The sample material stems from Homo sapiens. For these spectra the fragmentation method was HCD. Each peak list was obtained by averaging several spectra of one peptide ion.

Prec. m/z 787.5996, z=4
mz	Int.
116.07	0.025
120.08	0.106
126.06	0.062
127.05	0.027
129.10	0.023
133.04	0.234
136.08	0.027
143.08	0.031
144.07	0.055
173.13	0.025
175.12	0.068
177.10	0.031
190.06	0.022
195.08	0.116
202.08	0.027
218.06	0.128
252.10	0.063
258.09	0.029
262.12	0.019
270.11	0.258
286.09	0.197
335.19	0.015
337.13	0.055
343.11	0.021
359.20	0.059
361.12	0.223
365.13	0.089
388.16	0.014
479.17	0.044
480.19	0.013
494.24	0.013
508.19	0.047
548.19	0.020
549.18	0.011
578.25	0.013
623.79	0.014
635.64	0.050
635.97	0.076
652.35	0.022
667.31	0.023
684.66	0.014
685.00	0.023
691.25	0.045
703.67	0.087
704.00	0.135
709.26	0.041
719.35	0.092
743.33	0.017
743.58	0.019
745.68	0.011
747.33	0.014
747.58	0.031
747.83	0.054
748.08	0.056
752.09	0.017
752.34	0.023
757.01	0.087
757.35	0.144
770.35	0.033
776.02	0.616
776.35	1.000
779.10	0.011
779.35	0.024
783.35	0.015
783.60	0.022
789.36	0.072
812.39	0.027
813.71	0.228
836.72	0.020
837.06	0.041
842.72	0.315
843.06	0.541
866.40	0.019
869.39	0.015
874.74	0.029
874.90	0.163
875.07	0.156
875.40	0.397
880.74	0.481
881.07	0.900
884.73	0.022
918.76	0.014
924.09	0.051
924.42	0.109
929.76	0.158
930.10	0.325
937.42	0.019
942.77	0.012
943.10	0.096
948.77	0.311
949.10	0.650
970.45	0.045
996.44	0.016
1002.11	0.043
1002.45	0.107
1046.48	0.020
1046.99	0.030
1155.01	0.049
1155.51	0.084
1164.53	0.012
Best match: [Acetyl]-TC[Carbamidomethyl]GFNSIGC[Carbamidomethyl]GFRPGNFSC[Carbamidomethyl]VSAC[Carbamidomethyl]GPRPSR, 0.99
Modifications: acetylation on the N-terminus, carbamidomethylation on C2, carbamidomethylation on C9, carbamidomethylation on C18 and carbamidomethylation on C22 | Molecular formula: C130H199N43O41S4 | Bonds covered: 18 of 27 | Protein match: Keratin, type II cuticular Hb3 (KRT83, P78385) | Protein positions: 2-29 | Taxon: Homo sapiens
Fragment annotation:
mz,ion
175.12,y1
359.20,y3
335.19,y6^2+
494.24,y9^2+
623.79,y11^2+
667.31,y12^2+
874.90,y16^2+
635.64,y17^3+
684.66,y18^3+
703.67,y19^3+
757.01,y20^3+
776.02,y21^3+
813.71,y22^3+
842.72,y23^3+
880.74,y24^3+
929.76,y25^3+
948.77,y26^3+
1002.11,y27^3+
144.07,b1
361.12,b3
508.19,b4
709.26,b6
652.35,y6-NH3
812.39,y7-NH3
970.45,y9-NH3
789.36,y14-NH3^2+
866.40,y16-NH3^2+
1046.48,y19-NH3^2+
1155.01,y21-NH3^2+
286.09,b2-H2O
343.11,b3-H2O
691.25,b6-H2O
116.07,a1
480.19,a4
365.13,int C[Carbamidomethyl]GF
388.16,int IGC[Carbamidomethyl]G
479.17,int C[Carbamidomethyl]GFN
120.08,Imm-F
133.04,Imm-C(cam)
635.97,y17^3+ isotope
685.00,y18^3+ isotope
704.00,y19^3+ isotope
757.35,y20^3+ isotope
776.35,y21^3+ isotope
843.06,y23^3+ isotope
881.07,y24^3+ isotope
930.10,y25^3+ isotope
949.10,y26^3+ isotope
1002.45,y27^3+ isotope
1046.99,y19-NH3^2+ isotope
1155.51,y21-NH3^2+ isotope